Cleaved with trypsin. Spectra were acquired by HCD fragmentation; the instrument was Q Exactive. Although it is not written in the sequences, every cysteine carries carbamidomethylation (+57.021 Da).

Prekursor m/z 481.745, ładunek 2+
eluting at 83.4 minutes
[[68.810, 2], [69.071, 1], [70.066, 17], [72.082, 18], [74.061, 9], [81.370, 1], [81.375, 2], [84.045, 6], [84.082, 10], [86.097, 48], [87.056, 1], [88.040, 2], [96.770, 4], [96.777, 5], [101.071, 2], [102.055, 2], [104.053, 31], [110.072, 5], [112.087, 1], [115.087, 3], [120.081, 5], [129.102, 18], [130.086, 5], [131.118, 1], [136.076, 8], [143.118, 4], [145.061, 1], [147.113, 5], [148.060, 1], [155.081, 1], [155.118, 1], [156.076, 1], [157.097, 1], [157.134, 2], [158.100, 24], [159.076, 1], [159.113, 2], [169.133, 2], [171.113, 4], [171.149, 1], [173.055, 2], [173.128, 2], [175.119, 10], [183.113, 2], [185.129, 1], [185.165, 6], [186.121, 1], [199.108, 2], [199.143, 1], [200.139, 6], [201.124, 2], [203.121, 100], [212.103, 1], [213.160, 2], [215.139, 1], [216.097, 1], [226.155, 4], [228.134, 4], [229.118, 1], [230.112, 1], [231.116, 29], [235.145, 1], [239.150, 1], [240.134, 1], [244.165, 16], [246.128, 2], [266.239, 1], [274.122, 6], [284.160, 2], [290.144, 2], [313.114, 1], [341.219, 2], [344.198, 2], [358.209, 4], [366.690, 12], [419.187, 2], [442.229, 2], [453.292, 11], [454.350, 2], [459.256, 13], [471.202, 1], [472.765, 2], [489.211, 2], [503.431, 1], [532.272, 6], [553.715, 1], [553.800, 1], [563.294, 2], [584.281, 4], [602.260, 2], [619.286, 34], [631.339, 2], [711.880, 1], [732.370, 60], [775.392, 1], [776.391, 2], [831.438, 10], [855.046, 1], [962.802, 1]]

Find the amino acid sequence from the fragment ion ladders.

The precursor m/z of 481.745 at charge 2+ translates to a neutral mass of 961.475 Da.

y ladder as read from the C-terminus, with water plus a proton (19.018) as the base:
y1 147.113: +128.095 = K
y2 244.165: +97.052 = P
y3 358.209: +114.044 = N
y4 459.256: +101.047 = T
y5 619.286: +160.030 = C(+57.02)
y6 732.370: +113.084 = L/I
y7 831.438: +99.068 = V
End of the y ladder to MH+: 131.04 = M

The b ladder begins at 1.007 (a proton) and is read from the N-terminus:
b2 231.116: +230.109 = a gap that fits E + T, or M + V (order open)
b3 344.198: +113.082 = L/I

Match: MVICTNPK, calculated mass 961.473 Da. The masses do not tell L from I, so that choice is not read from the ladders.

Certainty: 99%
Assigned peaks: a2 = 203.12; y6 = 732.37; immonium L/I = 86.10; y5 = 619.29; immonium M = 104.05; b2 = 231.12; y1-H2O = 129.10; immonium V = 72.08; immonium P = 70.07; y2 = 244.17; y4 = 459.26; y6++ = 366.69; immonium K-NH3 = 84.08; y7 = 831.44; immonium T = 74.06; int IC = 274.12; int VI-CO = 185.17; y1 = 147.11; y1-NH3 = 130.09; y2-H2O = 226.16; y3 = 358.21; int VI = 213.16; int IC-CO = 246.13; y5-NH3 = 602.26; int ICTN = 489.21; y4-NH3 = 442.23; b3 = 344.20; int NP = 212.10; int TN = 216.10; immonium N = 87.06